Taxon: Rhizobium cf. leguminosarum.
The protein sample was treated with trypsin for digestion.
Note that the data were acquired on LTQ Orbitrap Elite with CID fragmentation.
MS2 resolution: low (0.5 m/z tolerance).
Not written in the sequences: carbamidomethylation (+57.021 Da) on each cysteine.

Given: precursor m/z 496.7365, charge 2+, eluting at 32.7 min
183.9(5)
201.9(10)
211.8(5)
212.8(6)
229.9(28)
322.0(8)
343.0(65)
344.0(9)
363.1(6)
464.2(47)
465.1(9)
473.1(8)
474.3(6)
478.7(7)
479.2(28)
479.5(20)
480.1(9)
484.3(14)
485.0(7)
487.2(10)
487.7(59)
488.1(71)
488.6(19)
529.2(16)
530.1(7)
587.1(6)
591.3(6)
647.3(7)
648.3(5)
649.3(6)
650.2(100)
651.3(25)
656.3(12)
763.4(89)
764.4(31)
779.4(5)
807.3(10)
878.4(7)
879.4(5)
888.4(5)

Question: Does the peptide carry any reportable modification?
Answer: No.

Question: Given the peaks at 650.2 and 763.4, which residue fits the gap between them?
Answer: For a gap of 113.2, the match is leucine or isoleucine (L/I), with residue mass 113.1.

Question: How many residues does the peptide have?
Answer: 8 residues long.

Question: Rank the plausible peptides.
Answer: NDLWTTDK
Posterior probability: 99%

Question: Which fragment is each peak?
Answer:
b2-H2O 211.8
b2 229.9
b3 343.0
y3 363.1
y4 464.2
y4 isotope 465.1
precursor-H2O++ 487.7
b4 529.2
b4 isotope 530.1
y5 650.2
y5 isotope 651.3
y6 763.4
y6 isotope 764.4
y7 878.4
y7 isotope 879.4